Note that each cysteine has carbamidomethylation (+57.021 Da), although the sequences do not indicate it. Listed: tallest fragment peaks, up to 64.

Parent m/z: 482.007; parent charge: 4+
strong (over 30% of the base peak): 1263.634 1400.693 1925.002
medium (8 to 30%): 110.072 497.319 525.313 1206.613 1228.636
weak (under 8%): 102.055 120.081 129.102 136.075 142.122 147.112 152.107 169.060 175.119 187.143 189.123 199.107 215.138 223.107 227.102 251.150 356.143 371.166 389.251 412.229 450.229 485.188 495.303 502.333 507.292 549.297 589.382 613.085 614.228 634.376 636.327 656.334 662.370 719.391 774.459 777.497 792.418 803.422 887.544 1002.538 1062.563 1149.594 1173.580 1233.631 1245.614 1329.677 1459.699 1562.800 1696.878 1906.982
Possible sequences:
- RAPSIHGGSGGRGVSVSSTR - 99%
Mods: none; Bond coverage: 12 of 19; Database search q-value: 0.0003; From protein: Keratin, type I cytoskeletal 19 (Krt19, P19001); Species: Mus musculus; Residues the ladder does not order: R1-S4, G10-R12, G13-V14, S18-T19
Marked peaks: 175.119 = y1 +R, 450.229 = y4 +SST, 549.297 = y5 +V, 636.327 = y6 +S, 792.418 = y8 +GV, 1062.563 = y11 +GGR, 1149.594 = y12 +S, 1206.613 = y13 +G, 1263.634 = y14 +G, 1400.693 = y15 +H, 412.229 = b4, 525.313 = b5 +I, 662.370 = b6 +H, 719.391 = b7 +G, 1562.800 = b17, 1245.614 = y14-H2O, 1173.580 = b13-NH3, 497.319 = a5, 634.376 = a6, 1925.002 = parent, 251.150 = IH internal, 110.072 = Imm-H

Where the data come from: The sample under study is from Mus musculus. No protease was used to prepare these peptides. Instrument of acquisition: Q Exactive.